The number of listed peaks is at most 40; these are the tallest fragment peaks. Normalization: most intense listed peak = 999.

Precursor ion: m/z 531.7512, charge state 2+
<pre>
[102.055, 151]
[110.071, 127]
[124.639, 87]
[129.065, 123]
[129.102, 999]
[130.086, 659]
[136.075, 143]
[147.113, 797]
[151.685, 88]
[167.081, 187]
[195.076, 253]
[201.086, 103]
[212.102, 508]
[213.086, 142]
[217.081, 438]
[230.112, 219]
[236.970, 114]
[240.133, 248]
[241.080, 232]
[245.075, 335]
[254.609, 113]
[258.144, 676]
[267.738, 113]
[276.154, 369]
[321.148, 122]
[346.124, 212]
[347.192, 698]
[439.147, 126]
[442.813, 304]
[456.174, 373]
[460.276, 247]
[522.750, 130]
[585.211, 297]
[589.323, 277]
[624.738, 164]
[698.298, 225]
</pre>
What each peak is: [(147.113, "y1 +K"), (276.154, "y2 +E"), (347.192, "y3 +A"), (460.276, "y4 +L"), (589.323, "y5 +E"), (129.102, "y1-H2O"), (130.086, "y1-NH3"), (258.144, "y2-H2O"), (241.080, "b2-NH3"), (456.174, "b4-H2O"), (585.211, "b5-H2O"), (698.298, "b6-H2O"), (230.112, "a2"), (522.750, "parent-H2O++"), (201.086, "internal-AE"), (217.081, "internal-TD"), (245.075, "internal-DE"), (346.124, "internal-ETD"), (102.055, "E immonium")]
Proposed sequence: QETDELAEK
Reliability: 0.98
Alternatives: none
Modified residues: none
Elemental formula: C43H71N11O20
Monoisotopic mass: 1061.4877 Da
Mass error: +0.2 ppm
Precursor neutral mass: 1061.488 Da

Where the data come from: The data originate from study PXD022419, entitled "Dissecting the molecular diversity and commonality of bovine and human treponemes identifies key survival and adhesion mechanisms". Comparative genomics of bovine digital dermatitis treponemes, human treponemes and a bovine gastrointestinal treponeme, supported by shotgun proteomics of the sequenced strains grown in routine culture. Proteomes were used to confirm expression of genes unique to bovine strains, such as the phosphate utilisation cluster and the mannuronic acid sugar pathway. The sample: material: cell pellet. The digestion used trypsin. Analysis was carried out on Q Exactive.